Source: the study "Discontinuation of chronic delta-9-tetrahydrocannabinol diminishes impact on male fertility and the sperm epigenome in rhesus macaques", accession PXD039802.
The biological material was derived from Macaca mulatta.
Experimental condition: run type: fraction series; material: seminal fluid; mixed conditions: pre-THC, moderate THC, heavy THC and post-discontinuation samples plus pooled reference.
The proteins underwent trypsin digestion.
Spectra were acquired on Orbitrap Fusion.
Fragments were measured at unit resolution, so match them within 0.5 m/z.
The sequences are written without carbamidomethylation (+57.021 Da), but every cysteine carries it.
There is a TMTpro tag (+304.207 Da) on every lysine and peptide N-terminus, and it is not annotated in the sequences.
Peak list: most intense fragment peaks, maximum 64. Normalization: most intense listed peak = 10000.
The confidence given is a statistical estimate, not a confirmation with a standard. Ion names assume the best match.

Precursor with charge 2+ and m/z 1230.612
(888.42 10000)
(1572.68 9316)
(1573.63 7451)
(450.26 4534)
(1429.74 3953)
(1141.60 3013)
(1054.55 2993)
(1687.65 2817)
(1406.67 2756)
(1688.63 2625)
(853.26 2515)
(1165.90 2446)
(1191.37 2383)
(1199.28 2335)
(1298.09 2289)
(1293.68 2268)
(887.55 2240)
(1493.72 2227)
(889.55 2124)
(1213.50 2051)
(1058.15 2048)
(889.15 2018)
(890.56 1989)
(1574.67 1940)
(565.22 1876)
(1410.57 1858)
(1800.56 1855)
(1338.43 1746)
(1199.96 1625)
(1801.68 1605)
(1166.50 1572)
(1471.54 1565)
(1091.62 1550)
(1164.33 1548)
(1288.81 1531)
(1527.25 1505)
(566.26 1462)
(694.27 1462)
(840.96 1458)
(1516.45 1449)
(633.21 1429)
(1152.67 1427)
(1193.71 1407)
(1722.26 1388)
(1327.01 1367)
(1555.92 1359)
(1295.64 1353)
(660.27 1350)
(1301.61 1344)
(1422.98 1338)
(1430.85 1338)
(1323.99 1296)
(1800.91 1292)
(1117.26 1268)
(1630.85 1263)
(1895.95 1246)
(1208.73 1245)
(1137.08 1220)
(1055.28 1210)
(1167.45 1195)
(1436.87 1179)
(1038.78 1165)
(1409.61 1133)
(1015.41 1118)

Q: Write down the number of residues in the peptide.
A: 18 residues.

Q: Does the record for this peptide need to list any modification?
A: No modifications to list.

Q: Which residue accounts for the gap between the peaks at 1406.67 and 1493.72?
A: They sit 87.05 apart, and that matches serine (S) (residue mass 87.03).

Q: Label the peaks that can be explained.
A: 450.26 is y4, 565.22 is y5 +D, 694.27 is y6 +E, 1054.55 is y9 +SCI, 1295.64 is y11 +QI, 1409.61 is y12 +N, 1572.68 is y13 +Y, 1687.65 is y14 +D, 1800.56 is y15 +L, 660.27 is b3 +NLQ, 888.42 is b5 +LD, 1293.68 is b8 +YNQ, 1406.67 is b9 +I, 1493.72 is b10 +S, 1895.95 is b13 +CIE, 1573.63 is y13+i, 1688.63 is y14+i

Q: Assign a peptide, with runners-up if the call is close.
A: NLQLDYNQISCIEDGAFR [firm, 99%]

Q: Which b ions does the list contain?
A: b3, b5, b8, b9, b10 and b13.

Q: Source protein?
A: Slit homolog 2 protein (SLIT2, F7H9D1), residues 155 to 172.

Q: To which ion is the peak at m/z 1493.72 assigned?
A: m/z 1493.72 is assigned as b10, that is, the first 10 residues (NLQLDYNQIS), charge 1+.

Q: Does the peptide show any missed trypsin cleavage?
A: No missed sites.